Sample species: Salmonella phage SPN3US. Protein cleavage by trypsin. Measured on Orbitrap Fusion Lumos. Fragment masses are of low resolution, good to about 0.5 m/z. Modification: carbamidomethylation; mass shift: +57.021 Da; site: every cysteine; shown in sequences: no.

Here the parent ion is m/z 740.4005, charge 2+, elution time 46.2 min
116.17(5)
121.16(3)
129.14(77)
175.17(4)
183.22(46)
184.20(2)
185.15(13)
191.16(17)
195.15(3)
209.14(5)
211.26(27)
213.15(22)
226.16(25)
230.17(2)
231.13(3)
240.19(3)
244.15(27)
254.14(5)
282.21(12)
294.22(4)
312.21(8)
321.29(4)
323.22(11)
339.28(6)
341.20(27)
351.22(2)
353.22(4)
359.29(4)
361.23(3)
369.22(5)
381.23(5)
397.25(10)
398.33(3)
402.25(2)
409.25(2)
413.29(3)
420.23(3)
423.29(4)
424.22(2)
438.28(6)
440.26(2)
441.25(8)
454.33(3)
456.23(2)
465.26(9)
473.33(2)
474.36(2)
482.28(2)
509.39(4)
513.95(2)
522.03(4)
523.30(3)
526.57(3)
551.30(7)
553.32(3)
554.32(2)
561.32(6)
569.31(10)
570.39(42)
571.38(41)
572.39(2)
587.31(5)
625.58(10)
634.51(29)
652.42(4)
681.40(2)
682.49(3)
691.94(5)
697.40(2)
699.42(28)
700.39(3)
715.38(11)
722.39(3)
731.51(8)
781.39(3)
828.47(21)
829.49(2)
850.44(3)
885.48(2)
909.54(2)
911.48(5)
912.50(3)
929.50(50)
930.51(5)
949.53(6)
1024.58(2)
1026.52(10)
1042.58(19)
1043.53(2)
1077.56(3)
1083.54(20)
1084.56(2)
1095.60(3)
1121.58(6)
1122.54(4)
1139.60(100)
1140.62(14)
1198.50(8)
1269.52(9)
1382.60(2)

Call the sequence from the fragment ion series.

The precursor, m/z 740.4005 with charge state 2+, has neutral mass 1478.786 Da.

y ladder, read from the C-terminal end, beginning with water plus a proton (19.018):
y1 175.17: +156.15 = R
y3 402.25: +227.08 = a gap, perhaps A + R, or K/Q + V, or L/I + N
y4 473.33: +71.08 = A
y5 587.31: +113.98 = N
y6 715.38: +128.07 = K/Q
y7 828.47: +113.09 = L/I
y8 929.50: +101.03 = T
y9 1026.52: +97.02 = P
y10 1083.54: +57.02 = G
y 1269.52: +185.98 = a gap, perhaps W, or A + D, or E + G, or S + V
How far from the last y ion to MH+? 210.27 = a gap, perhaps L/I + P

b series, read from the N-terminus, starting from a proton (1.007):
b2 211.26: +210.25 = a gap, perhaps L/I + P
b3 282.21: +70.95 = A
b4 397.25: +115.04 = D
b5 454.33: +57.08 = G
b6 551.30: +96.97 = P
b7 652.42: +101.12 = T

Result: <gap 210.25>ADGPTL(K/Q)NA<gap 227.08>R, incomplete where a mass is shown. L is written for L/I.

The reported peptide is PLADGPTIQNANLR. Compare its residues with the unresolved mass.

The gap of 210.25 is PL, calculated 210.137.
The gap of 227.08 is NL, calculated 227.127.
Peptide mass: 1478.784 Da (calculated).

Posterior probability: 0.99
Interpreted peaks:
- y1, 175.17
- y3, 402.25
- y4, 473.33
- y5, 587.31
- y6, 715.38
- y7, 828.47
- y8, 929.50
- y8++, 465.26
- y9, 1026.52
- y10, 1083.54
- y12, 1269.52
- y13++, 691.94
- b2, 211.26
- b3, 282.21
- b4, 397.25
- b5, 454.33
- b6, 551.30
- b7, 652.42
- y5-H2O, 569.31
- y5-NH3, 570.39
- y6-H2O, 697.40
- y8-H2O, 911.48
- a2, 183.22
- a3, 254.14
- a4, 369.22
- a6, 523.30
- parent-H2O++, 731.51
- b4 isotope, 398.33
- y7 isotope, 829.49
- y8 isotope, 930.51
- y10 isotope, 1084.56